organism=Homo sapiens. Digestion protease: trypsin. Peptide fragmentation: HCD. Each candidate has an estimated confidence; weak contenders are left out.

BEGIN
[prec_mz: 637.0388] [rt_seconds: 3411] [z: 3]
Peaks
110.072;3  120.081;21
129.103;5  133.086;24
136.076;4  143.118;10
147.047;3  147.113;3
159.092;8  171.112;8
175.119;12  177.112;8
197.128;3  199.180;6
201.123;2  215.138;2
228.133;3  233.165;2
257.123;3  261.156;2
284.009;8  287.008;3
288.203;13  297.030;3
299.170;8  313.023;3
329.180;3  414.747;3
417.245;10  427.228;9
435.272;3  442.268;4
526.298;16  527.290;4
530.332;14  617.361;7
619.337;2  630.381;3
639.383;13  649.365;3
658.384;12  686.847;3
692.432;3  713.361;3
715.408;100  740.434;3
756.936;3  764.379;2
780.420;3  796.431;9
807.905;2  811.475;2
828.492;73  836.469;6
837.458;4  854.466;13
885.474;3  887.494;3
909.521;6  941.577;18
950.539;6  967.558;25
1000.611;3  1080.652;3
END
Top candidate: AVQQVITNLLIGQIELR at M+1
Confidence: 85%
Alternatives: AVQQVITN[Deamidated]LLIGQIELR (5%)
A deamidated peptide is hard to tell from a heavier isotope of the unmodified one.
Chemical formula: C85H150N24O25
Measured neutral mass: 1908.095 Da (M+1 peak)
Order not fixed by the main ion series: A1-V2
Peak identities (best match):
m/z 143.12: a2
m/z 171.11: b2
m/z 175.12: y1
m/z 197.13: internal IT-H2O
m/z 215.14: internal IT
m/z 228.13: internal VQ
m/z 257.12: internal QQ
m/z 288.20: y2
m/z 299.17: b3
m/z 329.18: internal ITN
m/z 414.75: y7²⁺
m/z 417.25: y3
m/z 427.23: b4
m/z 442.27: internal QVIT
m/z 526.30: b5
m/z 530.33: y4
m/z 639.38: b6
m/z 658.38: y5
m/z 715.41: y6
m/z 740.43: b7
m/z 811.48: y7-NH3
m/z 828.49: y7
m/z 836.47: b8-H2O
m/z 837.46: b8-NH3
m/z 854.47: b8
m/z 941.58: y8
m/z 950.54: b9-NH3
m/z 967.56: b9
m/z 1080.65: b10